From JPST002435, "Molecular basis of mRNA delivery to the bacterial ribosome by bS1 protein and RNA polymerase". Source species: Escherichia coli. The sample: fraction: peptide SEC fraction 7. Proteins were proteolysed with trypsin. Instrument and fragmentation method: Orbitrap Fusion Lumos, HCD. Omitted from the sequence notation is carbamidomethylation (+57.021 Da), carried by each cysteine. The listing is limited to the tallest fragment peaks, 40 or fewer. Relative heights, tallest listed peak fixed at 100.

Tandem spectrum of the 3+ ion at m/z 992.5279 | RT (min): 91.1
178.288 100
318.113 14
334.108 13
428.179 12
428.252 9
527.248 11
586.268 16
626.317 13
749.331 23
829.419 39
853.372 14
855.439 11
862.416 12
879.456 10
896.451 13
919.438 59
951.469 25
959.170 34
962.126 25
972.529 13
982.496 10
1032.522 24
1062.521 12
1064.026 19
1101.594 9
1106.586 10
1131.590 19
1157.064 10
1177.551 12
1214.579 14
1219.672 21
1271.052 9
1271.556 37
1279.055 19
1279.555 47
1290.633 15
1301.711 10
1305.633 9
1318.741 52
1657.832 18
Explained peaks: 586.268 [y4], 749.331 [y5 +Y], 862.416 [y6 +L], 919.438 [y7 +G], 1032.522 [y8 +L], 1131.590 [y9 +V], 1657.832 [y14], 829.419 [y14^2], 428.252 [b4], 896.451 [b9], 1106.586 [b11 +PI], 1219.672 [b12 +I], 1318.741 [b13 +V], 855.439 [y7-CH4SO], 1301.711 [b13-NH3], 428.179 [PSQD internal], 527.248 [PSQDV internal], 626.317 [PSQDVV internal]
First choice: NILSPANGEPIIVPSQDVVLGLYYM(+15.99)TR (prob. 90%)
Share of listed intensity explained: 44% | Bonds covered: 11 of 26 | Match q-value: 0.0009 | Organism: Escherichia coli | Cleavage: one end was not made by the enzyme